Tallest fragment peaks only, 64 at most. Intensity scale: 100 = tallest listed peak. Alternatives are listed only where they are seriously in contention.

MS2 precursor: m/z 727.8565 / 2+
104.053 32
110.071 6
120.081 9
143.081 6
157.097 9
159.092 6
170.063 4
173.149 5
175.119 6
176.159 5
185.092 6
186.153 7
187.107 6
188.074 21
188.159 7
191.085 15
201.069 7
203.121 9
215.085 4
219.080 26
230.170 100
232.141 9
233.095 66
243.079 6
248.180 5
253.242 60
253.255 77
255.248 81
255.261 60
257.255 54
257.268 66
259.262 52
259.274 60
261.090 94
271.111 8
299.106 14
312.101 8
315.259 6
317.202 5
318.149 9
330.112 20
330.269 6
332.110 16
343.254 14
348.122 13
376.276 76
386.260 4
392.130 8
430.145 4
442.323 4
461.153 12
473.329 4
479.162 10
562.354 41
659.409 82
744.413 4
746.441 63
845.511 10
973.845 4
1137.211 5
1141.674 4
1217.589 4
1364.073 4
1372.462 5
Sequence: MEMSMVSPWK(+229.16)
Confidence: 99%
Lower-ranked matches: -
Monoisotopic mass: 1453.6971 Da
Error: +1.0 ppm
Bond coverage: 8 of 9
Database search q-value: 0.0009
From protein: Vitellogenin domain-containing protein (MGAL_10B068583, A0A8B6DJL7)
Residues: 898-907
Taxon: Mytilus galloprovincialis
Neutral mass: 1453.698 Da
Assignments:
  376.276 y1+
  562.354 y2+
  659.409 y3+
  746.441 y4+
  845.511 y5+
  261.090 b2+
  392.130 b3+
  479.162 b4+
  243.079 b2-H2O+
  461.153 b4-H2O+
  233.095 a2+
  318.149 internal SMV
  330.112 internal EMS-H2O
  348.122 internal EMS
  104.053 imm(M)
  159.092 imm(W)
  230.170 intact tag

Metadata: Organism(s): Mytilus galloprovincialis. Sample conditions: material: oocytes; multiplexed conditions: seawater control, DMSO 1.5 M, ethylene glycol 1.5 M, each cryoprotectant with flash freezing or monitored slow freezing; fraction: 6. Peptides were generated by digestion with trypsin. Spectra from LTQ Orbitrap Elite.